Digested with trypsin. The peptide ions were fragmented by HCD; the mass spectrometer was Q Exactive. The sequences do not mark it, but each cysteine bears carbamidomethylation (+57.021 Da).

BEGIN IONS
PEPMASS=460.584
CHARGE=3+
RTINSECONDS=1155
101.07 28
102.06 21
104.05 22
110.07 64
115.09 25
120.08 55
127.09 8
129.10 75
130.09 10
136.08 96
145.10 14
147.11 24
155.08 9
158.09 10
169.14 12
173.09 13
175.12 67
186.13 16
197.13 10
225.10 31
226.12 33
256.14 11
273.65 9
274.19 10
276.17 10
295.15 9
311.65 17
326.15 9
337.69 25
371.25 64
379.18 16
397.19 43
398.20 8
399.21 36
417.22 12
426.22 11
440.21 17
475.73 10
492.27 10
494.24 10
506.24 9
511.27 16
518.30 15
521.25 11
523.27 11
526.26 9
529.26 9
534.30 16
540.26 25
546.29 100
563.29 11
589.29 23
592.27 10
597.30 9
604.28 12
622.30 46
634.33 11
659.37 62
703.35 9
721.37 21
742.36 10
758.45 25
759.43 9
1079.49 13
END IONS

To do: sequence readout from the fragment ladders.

At charge 3+, a precursor m/z of 460.584 gives a neutral mass of 1378.730 Da.

For the y series, read from the C-terminus and start from water plus a proton (19.018):
y1 175.12: +156.10 = R
y3 399.21: +224.09 = possibly H + S (order not shown)
y4 546.29: +147.08 = F
y5 659.37: +113.08 = L/I
y6 758.45: +99.08 = V
The whole peptide (MH+) lies 621.29 above the last y ion, matching a gap, not read here

b series, read from the N-terminus, starting from a proton (1.007):
b2 225.10: +224.09 = possibly H + S (order not shown)
b3 326.15: +101.05 = T
b4 397.19: +71.04 = A
b5 494.24: +97.05 = P
b6 622.30: +128.06 = Q
b7 721.37: +99.07 = V

That gives <224.09>TAPQVLF<224.09>R; these steps do not settle the rest. Each L may be isoleucine.

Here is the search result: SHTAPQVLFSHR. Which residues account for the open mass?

The gap of 224.09 is SH, calculated 224.091.
The gap of 224.09 is SH, calculated 224.091.
Calculated mass 1378.711 Da; observed 1378.730 Da.

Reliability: 99%
Peak assignments: {"y1": 175.12, "y3": 399.21, "y4": 546.29, "y4++": 273.65, "y5": 659.37, "y6": 758.45, "b2": 225.10, "b3": 326.15, "b4": 397.19, "b5": 494.24, "b6": 622.30, "b6++": 311.65, "b7": 721.37, "y1-NH3": 158.09, "y2-NH3": 295.15, "y4-NH3": 529.26, "b4-H2O": 379.18, "b6-H2O": 604.28, "b10-NH3++": 526.26, "internal TA-CO": 145.10, "internal TA-H2O": 155.08, "internal TA": 173.09, "internal PQ": 226.12, "imm Q": 101.07, "imm H": 110.07, "imm F": 120.08}